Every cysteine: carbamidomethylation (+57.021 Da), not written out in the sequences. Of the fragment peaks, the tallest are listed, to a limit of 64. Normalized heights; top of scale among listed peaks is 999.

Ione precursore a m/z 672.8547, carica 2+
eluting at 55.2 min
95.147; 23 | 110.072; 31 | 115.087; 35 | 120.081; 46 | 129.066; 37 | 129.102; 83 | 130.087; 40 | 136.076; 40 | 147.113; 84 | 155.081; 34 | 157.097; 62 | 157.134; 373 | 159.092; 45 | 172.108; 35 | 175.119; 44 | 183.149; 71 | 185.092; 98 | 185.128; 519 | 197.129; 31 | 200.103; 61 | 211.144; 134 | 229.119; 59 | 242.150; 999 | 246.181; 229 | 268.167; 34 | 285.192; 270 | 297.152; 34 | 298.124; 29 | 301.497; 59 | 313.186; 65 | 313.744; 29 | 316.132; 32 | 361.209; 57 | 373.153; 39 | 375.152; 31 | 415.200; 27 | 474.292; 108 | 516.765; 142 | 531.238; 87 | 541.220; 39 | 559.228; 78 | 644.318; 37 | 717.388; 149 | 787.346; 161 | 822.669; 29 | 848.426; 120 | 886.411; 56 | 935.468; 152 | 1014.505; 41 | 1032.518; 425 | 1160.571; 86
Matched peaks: y1+ +K = 147.11 | y2+ +V = 246.18 | y3+ +D = 361.21 | y4+ +L = 474.29 | y6+ +GW = 717.39 | y7+ +M = 848.43 | y8+ +S = 935.47 | y9+ +P = 1032.52 | y9++ = 516.77 | y11+ +GA = 1160.57 | b2+ +LA = 185.13 | b3+ +G = 242.15 | b4+ +A = 313.19 | y1-H2O+ = 129.10 | y1-NH3+ = 130.09 | y9-H2O+ = 1014.51 | a2+ = 157.13 | a4+ = 285.19 | AG internal = 129.07 | PS-CO internal = 157.10 | PS internal = 185.09 | AGA internal = 200.10 | LD internal = 229.12 | PSM-H2O internal = 298.12 | PSM internal = 316.13 | PSMG internal = 373.15 | WLD internal = 415.20 | W immonium = 159.09
Top candidate: LAGAPSMGWLDVK, near certain
Modified residues: none
Precursor error: +3.0 ppm
Explained intensity: 79%
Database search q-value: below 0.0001
Protein match: Insulinase family protein (OGH68_27895, A0ABY6ID21)
Taxon: Streptomyces peucetius
Precursor neutral mass: 1343.695 Da
Order taken from the database: L1-A2, G8-W9

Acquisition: The origin of the sample is Streptomyces peucetius subsp. caesius. Protease: trypsin. These are HCD spectra acquired on Q Exactive HF.